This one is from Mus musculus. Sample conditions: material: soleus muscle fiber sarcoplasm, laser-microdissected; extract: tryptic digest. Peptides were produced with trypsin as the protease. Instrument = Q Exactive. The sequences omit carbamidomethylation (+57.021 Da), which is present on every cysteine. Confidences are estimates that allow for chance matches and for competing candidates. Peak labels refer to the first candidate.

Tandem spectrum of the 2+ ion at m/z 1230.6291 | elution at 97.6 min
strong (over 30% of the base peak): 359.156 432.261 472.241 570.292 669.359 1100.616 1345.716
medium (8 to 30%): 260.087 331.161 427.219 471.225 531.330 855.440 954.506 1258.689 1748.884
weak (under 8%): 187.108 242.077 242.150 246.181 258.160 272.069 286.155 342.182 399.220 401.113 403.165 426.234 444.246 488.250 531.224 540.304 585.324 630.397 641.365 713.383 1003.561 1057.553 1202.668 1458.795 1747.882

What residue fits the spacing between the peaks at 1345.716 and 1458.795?
The separation is 113.079, consistent with leucine or isoleucine (L/I) at residue mass 113.084.

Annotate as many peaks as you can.
246.18 = y2 +VK, 432.26 = y3 +W, 531.33 = y4 +V, 630.40 = y5 +V, 1003.56 = y8 +PFE, 1100.62 = y9 +P, 1258.69 = y11 +GT, 1345.72 = y12 +S, 1458.80 = y13 +I, 1747.88 = y15 +CE, 260.09 = b3 +GSD, 359.16 = b4 +V, 472.24 = b5 +I, 585.32 = b6 +L, 713.38 = b7 +Q, 242.08 = b3-H2O, 331.16 = a4, 444.25 = a5, 242.15 = internal LQ, 258.16 = internal VW-CO, 286.16 = internal VW, 342.18 = internal PPF, 403.17 = internal CEI, 471.23 = internal PPFE, 531.22 = internal LQCE, 570.29 = internal PPFEV, 669.36 = internal PPFEVV, 1748.88 = y15 13C

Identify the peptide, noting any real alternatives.
GSDVILQCEISGTPPFEVVWVK
Certainty: very high

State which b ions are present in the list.
b3, b4, b5, b6 and b7.

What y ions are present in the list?
y2, y3, y4, y5, y8, y9, y11, y12, y13 and y15.

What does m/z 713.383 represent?
It is b7 at m/z 713.383: the first 7 residues (GSDVILQ), charge 1+.

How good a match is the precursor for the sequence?
The m/z should be 1230.6276 in theory, so the error is +1.2 ppm.